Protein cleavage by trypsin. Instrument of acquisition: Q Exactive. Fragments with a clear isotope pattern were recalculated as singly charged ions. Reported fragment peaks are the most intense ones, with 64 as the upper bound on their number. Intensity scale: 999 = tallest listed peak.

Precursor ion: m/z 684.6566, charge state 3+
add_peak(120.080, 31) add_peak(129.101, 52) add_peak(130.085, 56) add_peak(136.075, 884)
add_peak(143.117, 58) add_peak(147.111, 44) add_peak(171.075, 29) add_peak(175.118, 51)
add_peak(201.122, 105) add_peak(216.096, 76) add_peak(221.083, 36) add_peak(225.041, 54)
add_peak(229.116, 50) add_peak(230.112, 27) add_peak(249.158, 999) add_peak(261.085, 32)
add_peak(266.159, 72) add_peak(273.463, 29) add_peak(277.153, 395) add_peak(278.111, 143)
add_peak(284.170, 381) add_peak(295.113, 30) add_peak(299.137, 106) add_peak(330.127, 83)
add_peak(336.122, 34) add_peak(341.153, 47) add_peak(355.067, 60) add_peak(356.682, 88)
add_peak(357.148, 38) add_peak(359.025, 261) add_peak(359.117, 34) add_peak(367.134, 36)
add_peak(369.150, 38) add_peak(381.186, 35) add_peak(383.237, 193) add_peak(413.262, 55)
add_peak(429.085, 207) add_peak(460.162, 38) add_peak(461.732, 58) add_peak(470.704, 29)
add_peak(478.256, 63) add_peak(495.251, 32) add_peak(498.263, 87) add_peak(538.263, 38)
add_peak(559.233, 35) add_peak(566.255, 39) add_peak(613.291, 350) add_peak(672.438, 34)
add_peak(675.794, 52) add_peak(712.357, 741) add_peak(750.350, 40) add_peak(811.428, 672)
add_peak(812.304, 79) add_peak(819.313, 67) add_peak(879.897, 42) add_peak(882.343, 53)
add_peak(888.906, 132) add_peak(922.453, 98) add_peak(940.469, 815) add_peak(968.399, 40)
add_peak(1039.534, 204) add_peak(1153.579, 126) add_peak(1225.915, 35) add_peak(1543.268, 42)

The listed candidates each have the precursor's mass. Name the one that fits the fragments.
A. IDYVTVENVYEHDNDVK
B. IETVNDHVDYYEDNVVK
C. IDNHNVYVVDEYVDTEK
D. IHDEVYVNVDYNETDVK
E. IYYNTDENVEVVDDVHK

Answer E: IYYNTDENVEVVDDVHK.

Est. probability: 0.99
Peak assignments: 147.11 y1 | 284.17 y2 | 383.24 y3 | 498.26 y4 | 613.29 y5 | 712.36 y6 | 356.68 y6^2 | 811.43 y7 | 940.47 y8 | 1039.53 y9 | 1153.58 y10 | 277.15 b2 | 129.10 y1-H2O | 130.09 y1-NH3 | 266.16 y2-H2O | 922.45 y8-H2O | 461.73 y8-H2O^2 | 879.90 y15-NH3^2 | 882.34 b7-NH3 | 249.16 a2 | 201.12 int(VE-CO) | 216.10 int(NT) | 229.12 int(VE) | 278.11 int(YN) | 330.13 int(VDD) | 359.12 int(DEN) | 460.16 int(NTDE) | 136.08 immonium Y